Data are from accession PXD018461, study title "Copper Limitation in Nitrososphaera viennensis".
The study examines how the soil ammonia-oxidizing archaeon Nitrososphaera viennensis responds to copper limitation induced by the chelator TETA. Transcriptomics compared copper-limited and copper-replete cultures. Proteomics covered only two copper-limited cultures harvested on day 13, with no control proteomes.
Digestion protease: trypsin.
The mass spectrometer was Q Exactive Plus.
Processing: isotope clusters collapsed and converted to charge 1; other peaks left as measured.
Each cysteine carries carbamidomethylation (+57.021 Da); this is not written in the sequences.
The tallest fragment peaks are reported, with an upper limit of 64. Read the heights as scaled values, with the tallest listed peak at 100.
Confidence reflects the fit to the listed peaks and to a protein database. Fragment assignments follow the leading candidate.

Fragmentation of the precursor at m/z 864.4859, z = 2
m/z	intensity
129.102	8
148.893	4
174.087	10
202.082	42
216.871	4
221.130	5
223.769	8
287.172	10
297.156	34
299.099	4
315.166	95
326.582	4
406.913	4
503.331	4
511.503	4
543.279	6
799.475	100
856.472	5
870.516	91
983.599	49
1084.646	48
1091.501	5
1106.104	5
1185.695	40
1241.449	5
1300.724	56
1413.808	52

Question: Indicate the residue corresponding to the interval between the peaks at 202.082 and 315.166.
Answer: Observed difference: 113.084. Matching residue: leucine or isoleucine (L/I). Residue mass: 113.084.

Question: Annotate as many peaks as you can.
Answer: y(1)-18 at 129.10; a(2) at 174.09; b(2) at 202.08; a(3) at 287.17; b(3)-18 at 297.16; b(3) at 315.17; y(4) at 503.33; b(5) at 543.28; y(7) at 799.48; y(8) at 870.52; y(9) at 983.60; y(10) at 1084.65; y(11) at 1185.70; y(12) at 1300.72; y(13) at 1413.81

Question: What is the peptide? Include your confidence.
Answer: NSILDTTIAPAQISRK (prob. 0.99)